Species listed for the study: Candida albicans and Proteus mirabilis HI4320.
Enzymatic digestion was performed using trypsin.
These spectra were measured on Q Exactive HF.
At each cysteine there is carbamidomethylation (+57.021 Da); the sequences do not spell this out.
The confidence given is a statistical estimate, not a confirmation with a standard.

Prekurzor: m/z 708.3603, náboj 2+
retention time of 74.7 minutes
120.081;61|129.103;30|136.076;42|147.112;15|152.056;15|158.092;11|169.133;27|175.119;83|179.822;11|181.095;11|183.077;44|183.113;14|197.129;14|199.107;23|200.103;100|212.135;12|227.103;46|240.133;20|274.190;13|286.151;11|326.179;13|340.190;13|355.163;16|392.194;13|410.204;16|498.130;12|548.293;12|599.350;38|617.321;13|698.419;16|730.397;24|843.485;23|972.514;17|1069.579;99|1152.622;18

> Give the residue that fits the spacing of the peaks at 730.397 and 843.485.
It works out to 113.088, which fits leucine or isoleucine (L/I) (residue mass 113.084).

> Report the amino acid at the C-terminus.
Arginine, written R.

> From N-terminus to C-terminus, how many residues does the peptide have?
Peptide length = 11 residues.

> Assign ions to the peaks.
y1 +R	175.119
y4 +QWQ	617.321
y5 +L	730.397
y6 +I	843.485
y8 +PE	1069.579
b2 +AQ	200.103
y1-NH3	158.092
y2-NH3	286.151
y9-CH4SO	1152.622
b2-NH3	183.077
internal PE-CO	199.107
internal PE	227.103
internal PEI	340.190

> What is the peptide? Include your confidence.
AQM[Oxidation]PEILQWQR, very high

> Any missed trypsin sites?
No.

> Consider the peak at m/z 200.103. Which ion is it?
Assignment for m/z 200.103: b2, i.e. the first 2 residues (AQ), charge 1+.